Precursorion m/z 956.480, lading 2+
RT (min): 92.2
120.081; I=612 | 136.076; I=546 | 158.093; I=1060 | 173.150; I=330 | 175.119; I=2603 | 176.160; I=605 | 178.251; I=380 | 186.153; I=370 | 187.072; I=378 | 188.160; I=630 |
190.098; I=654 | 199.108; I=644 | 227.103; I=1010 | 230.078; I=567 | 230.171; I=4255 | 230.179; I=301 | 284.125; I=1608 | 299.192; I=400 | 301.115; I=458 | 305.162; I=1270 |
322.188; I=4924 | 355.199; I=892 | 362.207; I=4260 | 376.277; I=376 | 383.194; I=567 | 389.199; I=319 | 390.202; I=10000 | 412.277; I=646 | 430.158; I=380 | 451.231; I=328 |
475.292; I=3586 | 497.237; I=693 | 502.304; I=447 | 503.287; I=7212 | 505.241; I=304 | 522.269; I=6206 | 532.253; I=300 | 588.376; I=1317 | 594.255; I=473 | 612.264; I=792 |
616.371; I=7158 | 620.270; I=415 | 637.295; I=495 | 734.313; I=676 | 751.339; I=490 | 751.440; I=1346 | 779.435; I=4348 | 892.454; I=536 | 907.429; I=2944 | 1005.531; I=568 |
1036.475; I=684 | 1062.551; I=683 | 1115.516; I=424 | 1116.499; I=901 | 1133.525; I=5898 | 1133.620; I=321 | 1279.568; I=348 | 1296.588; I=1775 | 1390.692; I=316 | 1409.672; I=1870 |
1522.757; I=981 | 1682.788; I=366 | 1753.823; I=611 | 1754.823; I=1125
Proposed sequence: [TMT6plex]-C[Carbamidomethyl]ILYPEGVNDAEFR
Posterior probability: 99%
Mods: a TMT 6/10/11-plex tag on the N-terminus and carbamidomethylation on C1
Theoretical neutral mass: 1910.9399 Da
Backbone bonds with an ion: 13 of 13
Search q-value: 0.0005
Taxon: Desulfitobacterium hafniense
Neutral mass: 1910.945 Da
Stretches of unproven order: none
Assigned peaks: 175.119 is y1 +R, 322.188 is y2 +F, 451.231 is y3 +E, 522.269 is y4 +A, 637.295 is y5 +D, 751.339 is y6 +N, 907.429 is y8 +GV, 1036.475 is y9 +E, 1133.525 is y10 +P, 1296.588 is y11 +Y, 1409.672 is y12 +L, 1522.757 is y13 +I, 390.202 is b1 +[TMT6plex]-C[Carbamidomethyl], 503.287 is b2 +I, 616.371 is b3 +L, 779.435 is b4 +Y, 1005.531 is b6 +PE, 1062.551 is b7 +G, 1390.692 is b10 +VND, 158.093 is y1-NH3, 305.162 is y2-NH3, 505.241 is y4-NH3, 620.270 is y5-NH3, 734.313 is y6-NH3, 1115.516 is y10-H2O, 1116.499 is y10-NH3, 1279.568 is y11-NH3, 362.207 is a1, 475.292 is a2, 588.376 is a3, 751.440 is a4, 187.072 is int(EG), 199.108 is int(PE-CO), 227.103 is int(PE), 230.078 is int(ND), 284.125 is int(PEG), 301.115 is int(NDA), 383.194 is int(PEGV), 430.158 is int(NDAE), 497.237 is int(PEGVN), 612.264 is int(PEGVND), 120.081 is imm F, 136.076 is imm Y, 230.171 is tag ion

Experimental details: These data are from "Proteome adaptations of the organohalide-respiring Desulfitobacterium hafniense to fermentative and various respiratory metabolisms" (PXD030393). Biological source: Desulfitobacterium hafniense DCB-2. Enzyme used for proteolysis: trypsin. The mass spectrometer used was Orbitrap Fusion Lumos, with HCD as the fragmentation method.